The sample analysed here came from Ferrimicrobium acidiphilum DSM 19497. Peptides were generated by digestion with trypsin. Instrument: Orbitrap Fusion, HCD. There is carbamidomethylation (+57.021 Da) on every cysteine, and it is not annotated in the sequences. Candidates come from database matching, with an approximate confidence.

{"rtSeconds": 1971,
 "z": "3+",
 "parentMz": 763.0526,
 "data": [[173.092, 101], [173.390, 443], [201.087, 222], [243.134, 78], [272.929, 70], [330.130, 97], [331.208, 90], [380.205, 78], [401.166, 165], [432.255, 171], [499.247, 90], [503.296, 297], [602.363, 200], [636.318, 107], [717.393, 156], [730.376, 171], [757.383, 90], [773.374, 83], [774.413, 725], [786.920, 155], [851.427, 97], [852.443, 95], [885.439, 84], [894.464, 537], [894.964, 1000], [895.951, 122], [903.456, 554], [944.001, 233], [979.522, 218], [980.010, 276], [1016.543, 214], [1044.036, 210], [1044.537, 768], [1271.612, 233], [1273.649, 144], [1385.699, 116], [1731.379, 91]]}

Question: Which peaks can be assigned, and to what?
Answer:
331.208 y3 +GVR
432.255 y4 +T
503.296 y5 +A
602.363 y6 +V
717.393 y7 +D
774.413 y8 +G
903.456 y9 +E
1016.543 y10 +L
730.376 y14^2
786.920 y15^2 +L
894.464 y17^2 +SQ
944.001 y18^2 +V
979.522 y19^2 +A
1044.036 y20^2 +E
201.087 b2 +AQ[+0.9840]
330.130 b3 +E
401.166 b4 +A
1271.612 b12
636.318 b12^2
757.383 b14^2 +LE
885.439 y9-H2O
173.092 a2
243.134 internal Q[+0.9840]L
894.964 y17^2 isotope

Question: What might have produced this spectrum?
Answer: AQ[+0.9840]EAVSQLADKQ[+0.9840]LEGDVATGVR
Confidence: high

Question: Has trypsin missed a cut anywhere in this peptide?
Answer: Yes: after K11 (1 in all).

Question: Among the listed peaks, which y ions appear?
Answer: y3, y4, y5, y6, y7, y8, y9, y10, y14, y15, y17, y18, y19 and y20.

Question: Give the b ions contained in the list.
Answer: b2, b3, b4, b12 and b14.

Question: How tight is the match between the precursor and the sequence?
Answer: The mass error is +0.9 ppm, as the calculated m/z is 763.0519.